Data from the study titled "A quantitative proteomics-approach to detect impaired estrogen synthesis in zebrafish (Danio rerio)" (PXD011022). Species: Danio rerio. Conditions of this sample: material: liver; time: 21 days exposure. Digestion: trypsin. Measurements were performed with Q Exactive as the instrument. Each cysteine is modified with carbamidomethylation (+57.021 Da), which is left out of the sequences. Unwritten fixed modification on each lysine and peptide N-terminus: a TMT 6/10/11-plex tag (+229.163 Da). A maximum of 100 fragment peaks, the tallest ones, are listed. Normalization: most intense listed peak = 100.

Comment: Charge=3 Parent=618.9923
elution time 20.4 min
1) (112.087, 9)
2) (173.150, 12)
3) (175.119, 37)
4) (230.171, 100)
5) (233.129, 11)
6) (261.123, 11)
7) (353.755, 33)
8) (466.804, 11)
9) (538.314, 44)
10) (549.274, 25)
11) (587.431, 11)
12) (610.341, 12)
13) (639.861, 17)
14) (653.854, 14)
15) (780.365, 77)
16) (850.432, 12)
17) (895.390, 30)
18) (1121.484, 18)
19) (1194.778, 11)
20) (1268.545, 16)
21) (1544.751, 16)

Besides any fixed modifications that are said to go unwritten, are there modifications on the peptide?
No reportable modification.

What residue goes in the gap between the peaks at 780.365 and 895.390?
The step is 115.025; aspartate (D) has residue mass 115.027 and matches it.

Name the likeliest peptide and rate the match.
{"KFPEDGSSPYGGR": 0.99}

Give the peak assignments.
230.171  whole tag
780.365  y8+
538.314  b5++
175.119  y1+
895.390  y9+
549.274  y5+
1121.484  y11+
1268.545  y12+
653.854  b8++
610.341  b7++
261.123  PY internal
233.129  PY-CO internal
587.431  b1+
112.087  immonium R-NH3

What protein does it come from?
Fructose-1,6-bisphosphatase 1 (fbp1b, Q7T337), residues 232 to 244.

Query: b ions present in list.
b1, b5, b7 and b8.

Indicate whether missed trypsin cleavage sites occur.
1 found, after K1.

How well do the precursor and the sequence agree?
-6.8 ppm, based on a calculated m/z of 618.9965.